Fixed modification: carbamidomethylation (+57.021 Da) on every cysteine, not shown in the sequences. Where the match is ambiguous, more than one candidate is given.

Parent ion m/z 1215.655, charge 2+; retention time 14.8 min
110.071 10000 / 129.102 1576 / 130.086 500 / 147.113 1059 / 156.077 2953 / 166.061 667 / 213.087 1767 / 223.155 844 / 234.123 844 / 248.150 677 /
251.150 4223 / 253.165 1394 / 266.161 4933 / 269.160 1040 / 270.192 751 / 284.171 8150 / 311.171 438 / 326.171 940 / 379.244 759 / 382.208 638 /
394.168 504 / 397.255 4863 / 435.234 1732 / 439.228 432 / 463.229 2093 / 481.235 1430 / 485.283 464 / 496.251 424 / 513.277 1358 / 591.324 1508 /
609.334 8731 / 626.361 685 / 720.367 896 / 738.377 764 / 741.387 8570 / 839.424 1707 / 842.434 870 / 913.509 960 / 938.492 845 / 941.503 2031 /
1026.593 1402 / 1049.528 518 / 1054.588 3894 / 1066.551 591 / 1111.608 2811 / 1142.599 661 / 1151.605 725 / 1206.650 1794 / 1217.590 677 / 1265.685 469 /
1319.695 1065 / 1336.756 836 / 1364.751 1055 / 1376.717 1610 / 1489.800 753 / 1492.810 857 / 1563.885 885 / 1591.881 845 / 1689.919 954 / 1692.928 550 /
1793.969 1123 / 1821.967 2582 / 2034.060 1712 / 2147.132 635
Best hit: LRNELDTVLGPGVQVTEPDLHK
Confidence: 50%
Close rivals: LRNEIDTVLGPGVQVTEPDLHK (prob. 50%)
These differ only by I and L, which have the same mass.
Neutral mass: 2429.295 Da
Fragment assignments (best match):
110.071 imm. H
129.102 y1-H2O+
130.086 y1-NH3+
147.113 y1+
213.087 int. PD
223.155 int. LH-CO
251.150 int. LH
253.165 b2-NH3+
266.161 y2-H2O+
270.192 b2+
284.171 y2+
311.171 int. GPGV
326.171 int. PDL
379.244 y3-H2O+
382.208 int. PGVQ
397.255 y3+
463.229 int. PDLH
485.283 a4+
496.251 b4-NH3+
513.277 b4+
591.324 y5-H2O+
609.334 y5+
626.361 b5+
720.367 y6-H2O+
738.377 y6+
741.387 b6+
839.424 y7+
842.434 b7+
913.509 a8+
938.492 y8+
941.503 b8+
1026.593 a9+
1049.528 y9-NH3+
1054.588 b9+
1066.551 y9+
1111.608 b10+
1142.599 b21++
1206.650 precursor-H2O++
1265.685 b12+
1319.695 y12+
1336.756 a13+
1364.751 b13+
1376.717 y13+
1489.800 y14+
1492.810 b14+
1563.885 a15+
1591.881 b15+
1689.919 y16+
1692.928 b16+
1793.969 a17+
1821.967 b17+
2034.060 b19+
2147.132 b20+

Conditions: Cleavage enzyme: trypsin. Spectra from Q Exactive.